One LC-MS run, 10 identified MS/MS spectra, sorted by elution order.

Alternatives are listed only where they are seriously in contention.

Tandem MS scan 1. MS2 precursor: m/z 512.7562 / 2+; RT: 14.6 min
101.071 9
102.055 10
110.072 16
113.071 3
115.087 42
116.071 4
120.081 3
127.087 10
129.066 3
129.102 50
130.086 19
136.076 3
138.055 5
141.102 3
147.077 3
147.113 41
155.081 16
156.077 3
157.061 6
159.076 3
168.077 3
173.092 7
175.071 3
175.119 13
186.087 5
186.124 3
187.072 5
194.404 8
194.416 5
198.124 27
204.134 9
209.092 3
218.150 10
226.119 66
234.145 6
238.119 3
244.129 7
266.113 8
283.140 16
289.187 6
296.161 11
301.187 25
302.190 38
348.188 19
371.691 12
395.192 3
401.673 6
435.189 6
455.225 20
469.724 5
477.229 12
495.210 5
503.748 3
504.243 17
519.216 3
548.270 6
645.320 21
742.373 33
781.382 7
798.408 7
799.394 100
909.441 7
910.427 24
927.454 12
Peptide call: PQGPPAQ[+0.9840]GGSK
Probability: 99%
Matched intensity: 67%; Species: Homo sapiens; Measured neutral mass: 1023.498 Da; Residues whose order the peaks leave open: none
Identified fragments: 147.11 is y1, 234.15 is y2, 348.19 is y4, 477.23 is y5, 548.27 is y6, 645.32 is y7, 742.37 is y8, 371.69 is y8^2+, 799.39 is y9, 927.45 is y10, 226.12 is b2, 283.14 is b3, 129.10 is y1-18, 130.09 is y1-17, 781.38 is y9-18, 909.44 is y10-18, 910.43 is y10-17, 455.23 is y10-18^2+, 209.09 is b2-17, 266.11 is b3-17, 198.12 is a2, 503.75 is parent-18^2+, 504.24 is parent-17^2+, 127.09 is internal GP-28, 155.08 is internal GP, 159.08 is internal Q[+0.9840]G-28, 186.09 is internal QG, 187.07 is internal Q[+0.9840]G, 395.19 is internal PPAQ[+0.9840], 101.07 is imm. Q

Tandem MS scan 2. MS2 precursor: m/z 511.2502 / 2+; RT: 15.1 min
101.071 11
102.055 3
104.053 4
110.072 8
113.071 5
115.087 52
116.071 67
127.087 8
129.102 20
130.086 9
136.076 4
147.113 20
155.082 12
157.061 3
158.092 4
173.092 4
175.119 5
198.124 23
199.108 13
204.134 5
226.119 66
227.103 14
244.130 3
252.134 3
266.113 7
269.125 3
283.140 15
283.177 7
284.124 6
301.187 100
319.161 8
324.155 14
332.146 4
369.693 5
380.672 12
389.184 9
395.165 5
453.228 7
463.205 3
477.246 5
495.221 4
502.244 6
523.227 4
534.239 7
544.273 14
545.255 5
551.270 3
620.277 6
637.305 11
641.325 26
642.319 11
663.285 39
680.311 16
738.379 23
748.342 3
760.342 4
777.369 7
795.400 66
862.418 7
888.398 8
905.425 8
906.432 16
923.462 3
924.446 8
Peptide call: PQ[+0.9840]GPPPQGDK
Probability: 95%
Matched intensity: 34%; Measured neutral mass: 1020.486 Da; Residues whose order the peaks leave open: P6-Q7, G8-D9
Identified fragments: 147.11 is y1, 319.16 is y3, 544.27 is y5, 641.33 is y6, 738.38 is y7, 369.69 is y7^2+, 795.40 is y8, 924.45 is y9, 227.10 is b2, 284.12 is b3, 129.10 is y1-18, 130.09 is y1-17, 244.13 is y2-18, 906.43 is y9-18, 266.11 is b3-18, 199.11 is a2, 502.24 is parent-18^2+, 252.13 is internal GPP, 283.14 is internal PQG, 477.25 is internal PPPQG, 495.22 is internal PPQGD, 101.07 is imm. Q

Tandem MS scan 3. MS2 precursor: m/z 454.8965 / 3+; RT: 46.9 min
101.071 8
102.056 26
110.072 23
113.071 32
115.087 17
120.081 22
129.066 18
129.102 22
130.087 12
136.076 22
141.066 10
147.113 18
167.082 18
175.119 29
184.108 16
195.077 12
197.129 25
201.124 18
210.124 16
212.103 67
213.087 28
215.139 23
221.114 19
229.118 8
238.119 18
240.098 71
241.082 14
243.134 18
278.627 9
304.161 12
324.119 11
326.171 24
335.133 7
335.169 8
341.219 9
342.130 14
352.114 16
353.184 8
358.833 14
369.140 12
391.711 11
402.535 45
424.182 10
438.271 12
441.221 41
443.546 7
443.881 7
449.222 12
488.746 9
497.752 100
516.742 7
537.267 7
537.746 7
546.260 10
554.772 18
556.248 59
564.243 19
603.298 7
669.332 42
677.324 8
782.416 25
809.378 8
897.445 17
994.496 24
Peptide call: R[+0.9840]PNPDILDHER
Probability: 99%
Matched intensity: 60%; Species: Homo sapiens; Measured neutral mass: 1361.668 Da; Residues whose order the peaks leave open: none
Identified fragments: 175.12 is y1, 304.16 is y2, 441.22 is y3, 221.11 is y3^2+, 556.25 is y4, 278.63 is y4^2+, 669.33 is y5, 335.17 is y5^2+, 782.42 is y6, 391.71 is y6^2+, 897.45 is y7, 449.22 is y7^2+, 994.50 is y8, 497.75 is y8^2+, 554.77 is y9^2+, 603.30 is y10^2+, 402.54 is y10^3+, 488.75 is y8-18^2+, 546.26 is y9-17^2+, 238.12 is b2-17, 564.24 is b5-17, 677.32 is b6-17, 184.11 is internal PN-28, 201.12 is internal DI-28, 212.10 is internal PN, 213.09 is internal PD, 229.12 is internal DI, 326.17 is internal PDI, 424.18 is internal PNPD, 537.27 is internal PNPDI, 102.06 is imm. E, 110.07 is imm. H

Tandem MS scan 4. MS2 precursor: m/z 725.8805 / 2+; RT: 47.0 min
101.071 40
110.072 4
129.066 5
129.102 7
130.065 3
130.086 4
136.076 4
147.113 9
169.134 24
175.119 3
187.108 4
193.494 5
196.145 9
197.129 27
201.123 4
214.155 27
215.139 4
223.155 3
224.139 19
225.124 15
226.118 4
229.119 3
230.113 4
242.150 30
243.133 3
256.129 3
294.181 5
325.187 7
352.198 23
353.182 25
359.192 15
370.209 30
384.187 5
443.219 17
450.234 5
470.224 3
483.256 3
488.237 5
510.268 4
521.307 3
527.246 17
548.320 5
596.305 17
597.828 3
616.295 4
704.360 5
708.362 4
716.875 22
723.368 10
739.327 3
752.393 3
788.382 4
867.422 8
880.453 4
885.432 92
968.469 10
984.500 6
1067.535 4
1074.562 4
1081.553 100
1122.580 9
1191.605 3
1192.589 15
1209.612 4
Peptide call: QLQPVPATQEPDK
Probability: 99%
Matched intensity: 84%; Species: Homo sapiens; Measured neutral mass: 1449.746 Da; Residues whose order the peaks leave open: Q1-L2, A7-T8, P11-D12
Identified fragments: 147.11 is y1, 359.19 is y3, 488.24 is y4, 616.30 is y5, 788.38 is y7, 885.43 is y8, 443.22 is y8^2+, 984.50 is y9, 1081.55 is y10, 1209.61 is y11, 242.15 is b2, 370.21 is b3, 129.10 is y1-18, 130.09 is y1-17, 470.22 is y4-18, 867.42 is y8-18, 1191.61 is y11-18, 1192.59 is y11-17, 596.31 is y11-18^2+, 224.14 is b2-18, 225.12 is b2-17, 352.20 is b3-18, 353.18 is b3-17, 450.23 is b4-17, 548.32 is b5-18, 1074.56 is b10-18, 101.07 is a1, 214.16 is a2, 716.88 is parent-18^2+, 169.13 is internal PV-28, 197.13 is internal PV, 226.12 is internal QP, 230.11 is internal TQ, 294.18 is internal PVP, 325.19 is internal QPV, 527.25 is internal PATQE

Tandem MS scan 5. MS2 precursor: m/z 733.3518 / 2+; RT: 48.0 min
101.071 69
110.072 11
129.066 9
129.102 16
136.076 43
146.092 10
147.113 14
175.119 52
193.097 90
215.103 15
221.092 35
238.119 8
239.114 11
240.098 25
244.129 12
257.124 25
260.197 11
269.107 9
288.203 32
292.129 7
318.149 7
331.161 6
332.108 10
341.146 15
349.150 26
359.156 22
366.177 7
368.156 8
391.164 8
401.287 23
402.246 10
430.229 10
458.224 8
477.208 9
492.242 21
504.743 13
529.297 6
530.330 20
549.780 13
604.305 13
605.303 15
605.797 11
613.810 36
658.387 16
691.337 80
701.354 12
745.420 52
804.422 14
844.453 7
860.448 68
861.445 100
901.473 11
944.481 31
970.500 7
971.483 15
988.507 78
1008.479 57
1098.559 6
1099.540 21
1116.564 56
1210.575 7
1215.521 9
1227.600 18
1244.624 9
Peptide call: GYQQQDSQELLR as its M+1 isotope
Probability: 90%
Matched intensity: 55%; Species: Homo sapiens; Measured neutral mass: 1464.689 Da (M+1 peak); Residues whose order the peaks leave open: G1-Y2
Identified fragments: 175.12 is y1, 288.20 is y2, 401.29 is y3, 530.33 is y4, 658.39 is y5, 745.42 is y6, 860.45 is y7, 988.51 is y8, 1116.56 is y9, 1244.62 is y10, 221.09 is b2, 349.15 is b3, 477.21 is b4, 970.50 is y8-18, 971.48 is y8-17, 1098.56 is y9-18, 1099.54 is y9-17, 549.78 is y9-18^2+, 1227.60 is y10-17, 613.81 is y10-18^2+, 193.10 is a2, 257.12 is internal QQ, 292.13 is internal YQ, 101.07 is imm. Q, 136.08 is imm. Y
Further peaks fit a co-eluting peptide: VDSGVM[+15.9949]GISSDQVR/2 at m/z 733.35, with 215.10 is b2, 359.16 is b4, 402.25 is y3, 458.22 is b5, 604.31 is y5, 691.34 is y6, 804.42 is y7, 861.45 is y8, 1008.48 is y9

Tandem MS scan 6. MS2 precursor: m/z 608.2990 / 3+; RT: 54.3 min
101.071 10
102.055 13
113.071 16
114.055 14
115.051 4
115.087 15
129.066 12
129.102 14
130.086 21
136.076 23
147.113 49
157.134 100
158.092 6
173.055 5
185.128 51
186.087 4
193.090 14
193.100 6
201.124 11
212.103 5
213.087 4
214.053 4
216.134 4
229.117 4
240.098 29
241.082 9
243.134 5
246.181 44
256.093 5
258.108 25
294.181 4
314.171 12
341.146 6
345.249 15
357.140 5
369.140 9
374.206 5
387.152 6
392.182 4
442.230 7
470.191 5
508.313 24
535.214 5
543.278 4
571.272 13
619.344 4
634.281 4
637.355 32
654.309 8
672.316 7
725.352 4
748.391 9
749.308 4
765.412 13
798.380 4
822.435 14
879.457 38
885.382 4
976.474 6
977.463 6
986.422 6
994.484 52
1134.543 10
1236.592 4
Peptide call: ALEQETR[+0.9840]DGGQEYVVK
Probability: 99%
Matched intensity: 80%; Species: Homo sapiens; Measured neutral mass: 1821.875 Da; Residues whose order the peaks leave open: A1-L2
Identified fragments: 147.11 is y1, 246.18 is y2, 345.25 is y3, 508.31 is y4, 637.36 is y5, 765.41 is y6, 822.44 is y7, 879.46 is y8, 994.48 is y9, 185.13 is b2, 314.17 is b3, 442.23 is b4, 571.27 is b5, 672.32 is b6, 129.10 is y1-18, 130.09 is y1-17, 619.34 is y5-18, 748.39 is y6-17, 374.21 is y6-18^2+, 976.47 is y9-18, 977.46 is y9-17, 1134.54 is y10-17, 654.31 is b6-18, 157.13 is a2, 543.28 is a5, 115.05 is internal GG, 158.09 is internal GQ-28, 173.06 is internal DG, 186.09 is internal GQ, 240.10 is internal EQ-18, 243.13 is internal LE, 258.11 is internal EQ, 369.14 is internal EQE-18, 387.15 is internal EQE, 392.18 is internal EYV, 101.07 is imm. Q, 102.06 is imm. E, 136.08 is imm. Y

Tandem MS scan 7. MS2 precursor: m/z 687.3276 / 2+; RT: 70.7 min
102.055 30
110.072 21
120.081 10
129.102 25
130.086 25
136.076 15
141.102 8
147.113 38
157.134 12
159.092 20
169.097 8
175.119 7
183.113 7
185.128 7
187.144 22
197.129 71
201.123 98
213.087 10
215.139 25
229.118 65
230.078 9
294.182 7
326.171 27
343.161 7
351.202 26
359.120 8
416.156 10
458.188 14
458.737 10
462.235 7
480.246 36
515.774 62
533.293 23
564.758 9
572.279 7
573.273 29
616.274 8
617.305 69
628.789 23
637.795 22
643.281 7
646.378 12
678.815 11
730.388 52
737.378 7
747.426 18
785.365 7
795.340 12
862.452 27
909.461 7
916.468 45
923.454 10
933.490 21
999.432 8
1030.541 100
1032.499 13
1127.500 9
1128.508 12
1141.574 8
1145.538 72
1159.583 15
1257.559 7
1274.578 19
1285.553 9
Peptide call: VQ[+0.9840]NDWLHEGFK
Probability: 99%
Matched intensity: 58%; Species: Homo sapiens; Measured neutral mass: 1372.641 Da; Residues whose order the peaks leave open: none
Identified fragments: 147.11 is y1, 294.18 is y2, 351.20 is y3, 480.25 is y4, 617.31 is y5, 730.39 is y6, 916.47 is y7, 458.74 is y7^2+, 1145.54 is y9, 573.27 is y9^2+, 1274.58 is y10, 637.80 is y10^2+, 229.12 is b2, 343.16 is b3, 458.19 is b4, 129.10 is y1-18, 130.09 is y1-17, 462.24 is y4-18, 1128.51 is y9-17, 564.76 is y9-17^2+, 1257.56 is y10-17, 628.79 is y10-18^2+, 201.12 is a2, 678.82 is parent-17^2+, 230.08 is internal ND, 359.12 is internal Q[+0.9840]ND, 416.16 is internal NDW, 102.06 is imm. E, 110.07 is imm. H, 120.08 is imm. F, 159.09 is imm. W

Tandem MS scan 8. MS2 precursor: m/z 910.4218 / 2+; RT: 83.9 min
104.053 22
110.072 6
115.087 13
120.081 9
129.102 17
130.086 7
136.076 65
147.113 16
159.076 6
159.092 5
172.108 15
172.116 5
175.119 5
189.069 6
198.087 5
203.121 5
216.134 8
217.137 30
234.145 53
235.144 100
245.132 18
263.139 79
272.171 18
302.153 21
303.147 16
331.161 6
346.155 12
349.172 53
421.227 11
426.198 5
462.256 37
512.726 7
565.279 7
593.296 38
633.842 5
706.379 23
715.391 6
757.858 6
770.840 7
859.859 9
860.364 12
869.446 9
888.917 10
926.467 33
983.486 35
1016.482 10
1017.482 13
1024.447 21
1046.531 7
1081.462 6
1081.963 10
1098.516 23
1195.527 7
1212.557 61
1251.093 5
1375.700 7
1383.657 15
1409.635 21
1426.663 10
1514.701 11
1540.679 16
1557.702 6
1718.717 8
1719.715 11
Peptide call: YVMGR[+0.9840]NDGGYLMIDSK
Probability: 99%
Matched intensity: 69%; Species: Homo sapiens; Measured neutral mass: 1818.829 Da; Residues whose order the peaks leave open: Y1-V2, G4-R5
Identified fragments: 147.11 is y1, 234.15 is y2, 349.17 is y3, 462.26 is y4, 593.30 is y5, 706.38 is y6, 869.45 is y7, 926.47 is y8, 983.49 is y9, 1098.52 is y10, 1212.56 is y11, 1426.66 is y13, 1557.70 is y14, 263.14 is b2, 129.10 is y1-18, 130.09 is y1-17, 216.13 is y2-18, 331.16 is y3-18, 1195.53 is y11-17, 1409.64 is y13-17, 1540.68 is y14-17, 770.84 is y14-17^2+, 245.13 is b2-18, 235.14 is a2, 189.07 is internal MG, 346.16 is internal MGR[+0.9840], 104.05 is imm. M, 136.08 is imm. Y

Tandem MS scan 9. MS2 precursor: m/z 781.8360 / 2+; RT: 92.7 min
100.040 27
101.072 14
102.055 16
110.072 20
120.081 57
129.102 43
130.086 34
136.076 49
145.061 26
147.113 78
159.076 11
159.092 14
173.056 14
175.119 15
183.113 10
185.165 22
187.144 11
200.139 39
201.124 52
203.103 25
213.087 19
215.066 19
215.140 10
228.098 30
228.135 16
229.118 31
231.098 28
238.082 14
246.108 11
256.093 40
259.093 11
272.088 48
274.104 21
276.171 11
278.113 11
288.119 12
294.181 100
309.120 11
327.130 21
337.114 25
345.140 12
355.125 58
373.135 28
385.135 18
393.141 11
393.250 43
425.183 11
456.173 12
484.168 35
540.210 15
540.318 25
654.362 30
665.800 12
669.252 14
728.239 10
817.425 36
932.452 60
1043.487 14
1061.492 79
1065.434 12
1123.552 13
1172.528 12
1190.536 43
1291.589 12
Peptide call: [+43.0058]-GNGTEEDYNFVFK
Probability: 90%
Matched intensity: 54%; Species: Homo sapiens; Measured neutral mass: 1561.657 Da; Residues whose order the peaks leave open: G1-G3
Identified fragments: 147.11 is y1, 294.18 is y2, 393.25 is y3, 540.32 is y4, 654.36 is y5, 817.43 is y6, 932.45 is y7, 1061.49 is y8, 1190.54 is y9, 1291.59 is y10, 129.10 is y1-18, 130.09 is y1-17, 276.17 is y2-18, 1043.49 is y8-18, 1172.53 is y9-18, 665.80 is y11-18^2+, 159.08 is internal GT, 203.10 is internal TE-28, 213.09 is internal TE-18, 231.10 is internal TE, 259.09 is internal EE, 278.11 is internal YN, 288.12 is internal GTE, 393.14 is internal DYN, 425.18 is internal YNF, 540.21 is internal DYNF, 102.06 is imm. E, 120.08 is imm. F, 136.08 is imm. Y

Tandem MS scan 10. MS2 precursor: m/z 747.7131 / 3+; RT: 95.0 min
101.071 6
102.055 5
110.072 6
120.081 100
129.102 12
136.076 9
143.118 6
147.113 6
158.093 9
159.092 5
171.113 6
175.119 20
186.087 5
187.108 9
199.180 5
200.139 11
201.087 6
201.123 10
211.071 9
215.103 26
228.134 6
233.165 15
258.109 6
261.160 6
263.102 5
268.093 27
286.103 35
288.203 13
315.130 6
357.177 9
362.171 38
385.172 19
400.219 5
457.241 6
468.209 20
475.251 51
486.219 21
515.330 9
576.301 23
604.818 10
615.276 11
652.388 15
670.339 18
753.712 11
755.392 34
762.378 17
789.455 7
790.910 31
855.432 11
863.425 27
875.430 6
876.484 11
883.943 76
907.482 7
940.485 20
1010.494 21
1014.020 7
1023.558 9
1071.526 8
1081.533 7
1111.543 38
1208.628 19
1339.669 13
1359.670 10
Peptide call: VDFLGEAGIMGQFSHHNIIR
Probability: 99%
Matched intensity: 65%; Species: Homo sapiens; Measured neutral mass: 2240.117 Da; Residues whose order the peaks leave open: G8-I9, G11-Q12, N17-I18
Identified fragments: 175.12 is y1, 288.20 is y2, 515.33 is y4, 652.39 is y5, 789.46 is y6, 876.48 is y7, 1023.56 is y8, 1208.63 is y10, 604.82 is y10^2+, 1339.67 is y11, 670.34 is y11^2+, 755.39 is y13^2+, 790.91 is y14^2+, 855.43 is y15^2+, 883.94 is y16^2+, 940.49 is y17^2+, 1014.02 is y18^2+, 1071.53 is y19^2+, 215.10 is b2, 362.17 is b3, 475.25 is b4, 158.09 is y1-17, 875.43 is y16-17^2+, 457.24 is b4-18, 187.11 is a2, 143.12 is internal LG-28, 171.11 is internal LG, 186.09 is internal GQ, 200.14 is internal NI-28, 201.09 is internal EA, 228.13 is internal NI, 233.17 is internal FL-28, 258.11 is internal GEA, 261.16 is internal FL, 263.10 is internal DF, 315.13 is internal GEAG, 101.07 is imm. Q, 102.06 is imm. E, 110.07 is imm. H, 120.08 is imm. F

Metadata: Source species: Homo sapiens. The sample: material: saliva; clinical group: healthy; fraction: 6. Proteolysis was carried out with trypsin. Note that fragmentation was by HCD.